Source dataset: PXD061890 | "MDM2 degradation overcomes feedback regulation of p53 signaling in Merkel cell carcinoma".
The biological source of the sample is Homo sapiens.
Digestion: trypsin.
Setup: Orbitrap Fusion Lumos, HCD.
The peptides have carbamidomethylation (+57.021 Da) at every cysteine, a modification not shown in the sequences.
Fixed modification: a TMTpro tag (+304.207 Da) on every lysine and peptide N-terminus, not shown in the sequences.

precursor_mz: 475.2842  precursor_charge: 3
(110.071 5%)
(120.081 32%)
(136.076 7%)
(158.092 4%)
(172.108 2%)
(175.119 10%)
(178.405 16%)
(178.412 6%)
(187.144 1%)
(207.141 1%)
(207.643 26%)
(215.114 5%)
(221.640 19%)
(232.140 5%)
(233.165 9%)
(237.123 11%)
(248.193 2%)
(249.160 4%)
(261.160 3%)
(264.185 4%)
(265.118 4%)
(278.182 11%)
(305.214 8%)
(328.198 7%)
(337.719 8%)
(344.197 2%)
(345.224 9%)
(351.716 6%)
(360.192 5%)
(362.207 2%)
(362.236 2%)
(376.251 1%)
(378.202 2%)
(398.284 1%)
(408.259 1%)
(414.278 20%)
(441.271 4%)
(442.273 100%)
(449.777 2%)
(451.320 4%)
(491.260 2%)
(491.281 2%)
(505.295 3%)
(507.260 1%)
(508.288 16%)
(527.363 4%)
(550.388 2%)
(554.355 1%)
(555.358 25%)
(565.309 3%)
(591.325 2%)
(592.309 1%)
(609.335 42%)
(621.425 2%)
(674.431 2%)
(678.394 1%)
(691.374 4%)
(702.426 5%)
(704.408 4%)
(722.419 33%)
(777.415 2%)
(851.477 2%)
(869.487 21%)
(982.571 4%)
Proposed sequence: HLFLTYLGR - almost certain
Modified residues: only the fixed ones; Precursor mass error: -0.0 ppm; Matched intensity: 81%; Cleavages seen: 8 of 8; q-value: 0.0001; Source protein: Transcription termination factor 3, mitochondrial (MTERF3, Q96E29); Position in protein: 366-374; Taxon: Homo sapiens; Measured neutral mass: 1422.831 Da
Peak labels: 110.07 (imm H), 120.08 (imm F), 136.08 (imm Y), 158.09 (y1-NH3), 175.12 (y1), 215.11 (y2-NH3), 221.64 (b1++), 232.14 (y2), 233.17 (internal LF-CO), 237.12 (internal TY-CO), 261.16 (internal LF), 265.12 (internal TY), 278.18 (b2++), 305.21 (intact tag), 328.20 (y3-NH3), 344.20 (internal FLT-H2O), 345.22 (y3), 351.72 (b3++), 360.19 (internal LTY-H2O), 362.21 (internal FLT), 378.20 (internal LTY), 408.26 (b4++), 414.28 (a1), 442.27 (b1), 449.78 (b5-H2O++), 491.26 (y4-NH3), 508.29 (y4), 527.36 (a2), 555.36 (b2), 591.33 (y5-H2O), 592.31 (y5-NH3), 609.34 (y5), 674.43 (a3), 702.43 (b3), 704.41 (y6-H2O), 722.42 (y6), 851.48 (y7-H2O), 869.49 (y7), 982.57 (y8)